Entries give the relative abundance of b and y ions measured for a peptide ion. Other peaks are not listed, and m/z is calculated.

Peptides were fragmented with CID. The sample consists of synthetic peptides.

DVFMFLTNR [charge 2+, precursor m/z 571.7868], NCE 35
175.119 29 y1
215.103 215 b2
252.150 2 y4++
289.162 268 y2
325.685 1 y5++
362.171 439 b3
390.210 625 y3
391.205 82 y6++
464.739 999 y7++
493.212 362 b4
503.294 567 y4
514.273 28 y8++
640.280 362 b5
650.362 868 y5
753.364 391 b6
781.403 446 y6
854.412 230 b7
928.471 584 y7
968.455 33 b8
1027.539 1 y8

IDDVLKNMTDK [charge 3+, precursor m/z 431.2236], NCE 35
131.574 2 y2++
147.113 15 y1
182.097 2 y3++
229.118 120 b2
262.140 10 y2
304.639 17 y5++
342.700 15 b6++
344.145 47 b3
363.187 36 y3
368.687 44 y6++
399.721 19 b7++
425.229 33 y7++
443.214 28 b4
474.763 92 y8++
494.228 20 y4
515.766 5 b9++
532.276 702 y9++
556.298 24 b5
573.279 16 b10++
589.790 999 y10++
608.271 79 y5
684.393 8 b6
736.366 17 y6
798.436 4 b7
849.450 9 y7
929.476 1 b8
948.518 1 y8
1030.524 1 b9

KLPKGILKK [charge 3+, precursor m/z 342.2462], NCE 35
147.113 117 y1
170.123 1 b3++
194.650 5 y3++
234.171 45 b4++
242.186 110 b2
251.192 21 y4++
262.681 9 b5++
275.208 15 y2
279.702 283 y5++
319.223 43 b6++
339.239 1 b3
375.765 12 b7++
388.292 122 y3
392.276 999 y7++
439.813 290 b8++
448.818 552 y8++
467.334 92 b4
501.376 19 y4
524.355 2 b5
558.397 92 y5
637.440 120 b6
686.492 9 y6
750.524 27 b7
783.545 1 y7

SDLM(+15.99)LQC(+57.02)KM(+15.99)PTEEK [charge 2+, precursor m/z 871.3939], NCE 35
276.155 59 y2
316.150 25 b3
405.198 26 y3
439.718 12 y7++
463.186 98 b4
506.246 27 y4
570.248 100 b9++
576.270 76 b5
603.298 503 y5
640.305 100 y10++
669.299 17 b11++
704.328 81 b6
713.822 84 y11++
733.820 26 b12++
750.334 230 y6
770.364 999 y12++
798.341 165 b13++
827.878 105 y13++
864.359 26 b7
878.429 39 y7
992.454 111 b8
1038.459 221 y8
1139.489 278 b9
1166.518 129 y9
1236.542 7 b10
1279.602 87 y10
1337.590 58 b11
1426.637 11 y11
1466.632 141 b12
1595.675 39 b13

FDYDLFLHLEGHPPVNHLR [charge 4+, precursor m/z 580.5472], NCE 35
175.119 2 y1
213.135 2 y3++
213.463 2 y5+++
263.103 95 b2
270.156 1 y4++
278.164 1 y7+++
288.203 1 y2
323.851 12 y8+++
368.217 6 y6++
385.872 4 y10+++
416.743 114 y7++
423.567 2 y11+++
425.262 3 y3
426.166 14 b3
469.253 33 y12+++
485.272 4 y8++
506.948 39 y13+++
513.783 33 y9++
526.248 10 b8++
528.921 3 b13+++
539.305 9 y4
541.193 14 b4
555.971 42 y14+++
561.272 19 b14+++
594.295 178 b15+++
632.309 264 b16+++
634.847 36 y11++
638.373 3 y5
647.311 4 b10++
654.277 8 b5
675.822 3 b11++
677.995 5 b17+++
686.362 999 y17+++
703.376 37 y12++
715.690 4 b18+++
724.704 280 y18+++
735.426 19 y6
744.351 53 b12++
759.918 21 y13++
801.345 3 b6
832.479 15 y7
833.452 28 y14++
841.404 1 b14++
889.994 6 y15++
890.938 3 b15++
914.429 2 b7
947.508 13 y16++
947.960 13 b16++
969.538 1 y8
1016.489 1 b17++
1026.559 1 y9
1051.488 1 b8
1164.572 1 b9
1293.615 1 b10
1350.636 1 b11

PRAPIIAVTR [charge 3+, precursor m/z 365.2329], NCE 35
138.587 2 y2++
175.119 24 y1
188.121 28 y3++
211.629 39 b4++
223.640 183 y4++
254.161 211 b2
268.171 186 b5++
276.167 245 y2
280.182 335 y5++
324.713 797 b6++
336.724 49 y6++
360.232 5 b7++
375.235 546 y3
385.250 6 y7++
409.766 86 b8++
420.769 5 y8++
422.251 14 b4
446.272 999 y4
460.290 40 b9++
498.819 11 y9++
535.335 623 b5
559.356 301 y5
648.419 164 b6
672.440 3 y6
719.456 53 b7

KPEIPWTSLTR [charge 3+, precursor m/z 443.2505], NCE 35
175.119 69 y1
195.129 12 y3++
226.155 29 b2
238.645 107 y4++
276.167 173 y2
283.171 22 b5++
289.169 247 y5++
355.198 37 b3
376.211 462 b6++
382.208 13 y6++
389.251 230 y3
426.734 999 b7++
430.735 87 y7++
468.282 165 b4
470.250 129 b8++
476.283 630 y4
487.277 15 y8++
526.792 188 b9++
551.798 141 y9++
565.334 51 b5
577.316 339 b10++
577.330 339 y5
600.325 51 y10++
751.414 174 b6
763.410 10 y6
852.461 71 b7
860.462 1 y7
939.493 4 b8
973.547 1 y8
1052.578 1 b9

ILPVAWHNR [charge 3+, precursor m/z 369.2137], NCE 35
213.614 3 y3++
227.175 999 b2
324.228 6 b3
342.172 16 y5++
409.240 1 b7++
466.261 2 b8++
494.334 3 b5
496.775 86 y8++
612.300 6 y4
680.413 1 b6
683.337 25 y5
782.406 1 y6

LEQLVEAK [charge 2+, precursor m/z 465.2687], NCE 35
147.113 8 y1
218.150 92 y2
223.634 1 y4++
243.134 359 b2
280.176 1 y5++
344.205 52 y6++
347.193 131 y3
371.193 137 b3
408.727 16 y7++
446.261 164 y4
484.277 72 b4
559.345 225 y5
583.345 98 b5
687.404 999 y6
712.388 92 b6
783.425 32 b7
816.446 77 y7

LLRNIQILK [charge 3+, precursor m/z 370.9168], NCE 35
147.113 148 y1
187.144 10 y3++
192.142 4 b3++
227.175 170 b2
249.163 18 b4++
251.173 48 y4++
260.197 141 y2
305.705 158 b5++
307.715 110 y5++
364.737 12 y6++
373.281 5 y3
383.277 21 b3
426.277 113 b7++
442.787 928 y7++
482.819 34 b8++
497.319 126 b4
499.329 999 y8++
501.340 402 y4
610.404 76 b5
614.424 7 y5
728.466 4 y6
738.462 56 b6
851.546 18 b7

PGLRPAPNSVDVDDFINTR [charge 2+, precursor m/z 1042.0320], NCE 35
390.210 16 y3
424.267 96 b4
495.280 7 b10++
503.294 24 y4
521.319 6 b5
552.793 17 b11++
592.357 39 b6
597.293 6 y10++
602.328 8 b12++
640.810 4 y11++
650.362 999 y5
689.409 11 b7
717.355 33 b14++
746.357 9 y13++
765.389 668 y6
781.876 10 y14++
790.889 18 b15++
803.452 32 b8
830.402 7 y15++
880.416 40 y7
890.484 20 b9
904.452 7 b17++
954.976 17 b18++
964.995 33 y17++
979.484 630 y8
989.553 65 b10
1094.511 42 y9
1104.580 717 b11
1193.580 22 y10
1203.648 36 b12
1280.612 38 y11
1318.675 582 b13
1394.655 6 y12
1433.702 677 b14
1491.707 50 y13
1562.745 7 y14
1580.770 18 b15
1659.797 129 y15
1693.854 28 b16
1807.897 9 b17
1815.898 1 y16
1908.945 12 b18
1928.982 7 y17

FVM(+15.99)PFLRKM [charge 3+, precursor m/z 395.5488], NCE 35
150.058 14 y1
247.144 143 b2
274.173 1 y4++
278.153 5 y2
347.707 18 y5++
396.233 3 y6++
434.254 8 y3
454.247 7 b7++
469.751 999 y7++
518.294 12 b8++
519.285 142 y8++
547.338 71 y4
638.301 4 b5
694.407 47 y5
791.460 5 y6

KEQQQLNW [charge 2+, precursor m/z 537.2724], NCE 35
205.097 307 y1
257.635 6 b4++
258.145 19 b2
319.140 578 y2
321.664 9 b5++
378.206 30 b6++
386.203 93 b3
432.224 159 y3
560.283 118 y4
642.321 273 b5
688.341 94 y5
755.405 975 b6
816.400 38 y6
869.448 999 b7
945.442 4 y7